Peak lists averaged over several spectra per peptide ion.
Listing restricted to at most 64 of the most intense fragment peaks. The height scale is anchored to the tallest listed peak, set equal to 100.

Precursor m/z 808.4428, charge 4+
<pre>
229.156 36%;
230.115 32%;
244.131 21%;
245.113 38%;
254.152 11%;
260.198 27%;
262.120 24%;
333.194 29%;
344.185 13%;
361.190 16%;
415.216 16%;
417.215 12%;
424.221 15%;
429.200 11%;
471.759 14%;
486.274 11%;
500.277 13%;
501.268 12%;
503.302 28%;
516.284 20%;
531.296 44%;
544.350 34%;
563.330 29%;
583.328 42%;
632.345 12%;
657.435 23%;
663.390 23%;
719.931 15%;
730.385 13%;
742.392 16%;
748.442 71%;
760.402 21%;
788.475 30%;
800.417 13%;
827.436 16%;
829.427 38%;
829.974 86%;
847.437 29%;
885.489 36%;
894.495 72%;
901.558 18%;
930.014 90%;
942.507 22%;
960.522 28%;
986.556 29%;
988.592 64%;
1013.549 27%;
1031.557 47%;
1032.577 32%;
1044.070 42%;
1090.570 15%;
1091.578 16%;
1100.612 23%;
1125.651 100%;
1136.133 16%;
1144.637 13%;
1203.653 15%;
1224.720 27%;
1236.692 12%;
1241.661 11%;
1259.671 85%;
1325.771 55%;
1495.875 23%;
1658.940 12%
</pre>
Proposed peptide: FGGVGLTQSLALDLAEYGITVHSLMLGNLLK - almost certain
PTMs: none; Molecular formula: C147H240N36O43S; Source protein: Sorbitol-6-phosphate 2-dehydrogenase (srlD, P05707); Position in protein: 159-189; Stretches of unproven order: F1-G3, G5-L6, G27-L29, L30-K31
Ion assignments:
<pre>
229.156 36% n/a;
230.115 32% internal TQ;
244.131 21% n/a;
245.113 38% n/a;
254.152 11% n/a;
260.198 27% y2;
262.120 24% b3;
333.194 29% a4;
344.185 13% n/a;
361.190 16% b4;
415.216 16% n/a;
417.215 12% n/a;
424.221 15% n/a;
429.200 11% internal DLAE;
471.759 14% n/a;
486.274 11% n/a;
500.277 13% n/a;
501.268 12% n/a;
503.302 28% a6;
516.284 20% n/a;
531.296 44% b6;
544.350 34% y5;
563.330 29% y10^2;
583.328 42% n/a;
632.345 12% b7;
657.435 23% y6;
663.390 23% y12^2;
719.931 15% y13^2;
730.385 13% n/a;
742.392 16% b8-18;
748.442 71% y14^2;
760.402 21% b8;
788.475 30% y7;
800.417 13% n/a;
827.436 16% n/a;
829.427 38% b9-18;
829.974 86% y15^2;
847.437 29% b9;
885.489 36% y16-18^2;
894.495 72% y16^2;
901.558 18% y8;
930.014 90% y17^2;
942.507 22% b10-18;
960.522 28% b10;
986.556 29% y18^2;
988.592 64% y9;
1013.549 27% b11-18;
1031.557 47% b11;
1032.577 32% b11 isotope;
1044.070 42% y19^2;
1090.570 15% n/a;
1091.578 16% n/a;
1100.612 23% y20^2;
1125.651 100% y10;
1136.133 16% y21^2;
1144.637 13% b12;
1203.653 15% n/a;
1224.720 27% y11;
1236.692 12% n/a;
1241.661 11% b13-18;
1259.671 85% b13;
1325.771 55% y12;
1495.875 23% y14;
1658.940 12% y15
</pre>

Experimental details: The sample was taken from Escherichia coli. Peptide fragmentation: HCD.